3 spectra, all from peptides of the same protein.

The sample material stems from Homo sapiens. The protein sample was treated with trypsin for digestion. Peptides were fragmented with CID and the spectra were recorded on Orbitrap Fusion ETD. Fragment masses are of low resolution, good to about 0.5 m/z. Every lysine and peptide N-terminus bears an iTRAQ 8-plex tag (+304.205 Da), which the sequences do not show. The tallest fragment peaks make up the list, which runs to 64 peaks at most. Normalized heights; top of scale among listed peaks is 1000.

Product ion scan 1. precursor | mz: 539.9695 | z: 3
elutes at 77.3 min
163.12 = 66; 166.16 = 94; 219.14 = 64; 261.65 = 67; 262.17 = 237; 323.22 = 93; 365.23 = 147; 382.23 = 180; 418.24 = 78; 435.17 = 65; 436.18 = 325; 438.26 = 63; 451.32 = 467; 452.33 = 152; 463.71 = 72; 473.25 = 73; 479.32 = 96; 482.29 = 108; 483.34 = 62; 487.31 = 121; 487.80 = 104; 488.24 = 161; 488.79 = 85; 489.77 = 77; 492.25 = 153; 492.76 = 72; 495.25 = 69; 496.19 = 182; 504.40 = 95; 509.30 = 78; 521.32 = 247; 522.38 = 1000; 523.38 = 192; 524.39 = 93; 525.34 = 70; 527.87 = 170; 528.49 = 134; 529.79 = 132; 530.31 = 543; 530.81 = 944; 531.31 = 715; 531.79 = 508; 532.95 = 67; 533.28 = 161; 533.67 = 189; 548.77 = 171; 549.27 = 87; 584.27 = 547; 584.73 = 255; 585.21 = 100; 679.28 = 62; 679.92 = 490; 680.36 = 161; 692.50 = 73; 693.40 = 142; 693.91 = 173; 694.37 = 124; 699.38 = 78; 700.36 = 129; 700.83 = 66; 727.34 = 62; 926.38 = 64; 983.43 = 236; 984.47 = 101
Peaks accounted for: {"451.32": "y1 +K", "522.38": "y2 +A", "261.65": "y2++", "692.50": "y4 +GI", "926.38": "b5", "463.71": "b5++", "983.43": "b6 +G", "492.25": "b6++", "548.77": "b7++ +I", "584.27": "b8++ +A", "504.40": "y2-H2O", "452.33": "y1 iso1", "523.38": "y2 iso1", "984.47": "b6 iso1"}
Call: EYEAEGIAK
Chance of being right: 0.95

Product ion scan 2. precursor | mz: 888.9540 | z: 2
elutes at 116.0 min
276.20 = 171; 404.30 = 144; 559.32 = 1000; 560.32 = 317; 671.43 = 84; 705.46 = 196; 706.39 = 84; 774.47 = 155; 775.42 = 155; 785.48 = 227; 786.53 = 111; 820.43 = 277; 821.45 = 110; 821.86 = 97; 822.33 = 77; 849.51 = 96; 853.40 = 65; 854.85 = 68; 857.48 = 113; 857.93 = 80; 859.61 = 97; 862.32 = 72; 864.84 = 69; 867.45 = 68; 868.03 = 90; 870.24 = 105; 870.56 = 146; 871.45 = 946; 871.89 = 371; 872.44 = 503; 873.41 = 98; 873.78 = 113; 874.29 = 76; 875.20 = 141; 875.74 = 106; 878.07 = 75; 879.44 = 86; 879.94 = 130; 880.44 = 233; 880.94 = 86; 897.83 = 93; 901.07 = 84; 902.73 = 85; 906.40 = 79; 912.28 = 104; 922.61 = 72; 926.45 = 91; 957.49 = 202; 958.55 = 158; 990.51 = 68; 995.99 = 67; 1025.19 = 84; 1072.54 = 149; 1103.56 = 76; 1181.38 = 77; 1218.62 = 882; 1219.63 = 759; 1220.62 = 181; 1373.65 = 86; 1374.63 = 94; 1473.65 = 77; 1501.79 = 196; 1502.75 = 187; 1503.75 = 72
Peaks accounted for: {"276.20": "y2 +TR", "559.32": "y5 +PAD", "957.49": "y9", "1072.54": "y10 +D", "1373.65": "y12 +WD", "404.30": "b1 +V", "705.46": "b3 +WD", "820.43": "b4 +D", "990.51": "b6 +GI", "1103.56": "b7 +I", "1218.62": "b8 +D", "1501.79": "b11 +PAD", "849.51": "a5", "879.94": "p-H2O++", "560.32": "y5 iso1", "706.39": "b3 iso1", "821.45": "b4 iso1", "958.55": "y9 iso1", "1219.63": "b8 iso1", "1502.75": "b11 iso1"}
Call: VWDDGIIDPADTR
Chance of being right: 0.99

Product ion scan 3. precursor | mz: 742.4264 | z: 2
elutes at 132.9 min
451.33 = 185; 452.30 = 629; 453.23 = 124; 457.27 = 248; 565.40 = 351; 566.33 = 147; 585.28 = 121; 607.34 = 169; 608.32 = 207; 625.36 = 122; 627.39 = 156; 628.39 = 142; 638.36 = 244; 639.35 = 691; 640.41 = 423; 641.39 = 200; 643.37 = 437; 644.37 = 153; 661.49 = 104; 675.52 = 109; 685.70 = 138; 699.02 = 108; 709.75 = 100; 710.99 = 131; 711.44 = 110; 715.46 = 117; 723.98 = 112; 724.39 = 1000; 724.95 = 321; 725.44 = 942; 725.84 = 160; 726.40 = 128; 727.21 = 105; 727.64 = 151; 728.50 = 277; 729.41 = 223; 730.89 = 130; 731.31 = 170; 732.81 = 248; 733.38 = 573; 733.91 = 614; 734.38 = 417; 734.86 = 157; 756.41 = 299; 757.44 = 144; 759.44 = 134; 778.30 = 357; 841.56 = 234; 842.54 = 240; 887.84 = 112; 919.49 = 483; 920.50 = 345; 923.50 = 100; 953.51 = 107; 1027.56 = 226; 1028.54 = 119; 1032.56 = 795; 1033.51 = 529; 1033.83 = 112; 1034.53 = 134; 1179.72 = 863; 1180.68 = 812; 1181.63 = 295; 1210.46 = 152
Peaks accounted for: {"457.27": "y4", "643.37": "y5 +W", "756.41": "y6 +I", "919.49": "y7 +Y", "1032.56": "y8 +L", "452.30": "b1 +F", "565.40": "b2 +L", "728.50": "b3 +Y", "841.56": "b4 +I", "1027.56": "b5 +W", "733.91": "p-H2O++", "453.23": "b1 iso1", "566.33": "b2 iso1", "644.37": "y5 iso1", "757.44": "y6 iso1", "920.50": "y7 iso1", "1028.54": "b5 iso1", "1033.51": "y8 iso1"}
Call: FLYIWPNAR
Chance of being right: 0.90

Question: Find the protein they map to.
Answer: Methylcrotonoyl-CoA carboxylase beta chain, mitochondrial (MCCC2, Q9HCC0).

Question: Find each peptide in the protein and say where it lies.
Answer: EYEAEGIAK (412-420), FLYIWPNAR (461-469), VWDDGIIDPADTR (526-538).

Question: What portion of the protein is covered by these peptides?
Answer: Sequence coverage is 6% (31 of 563 residues).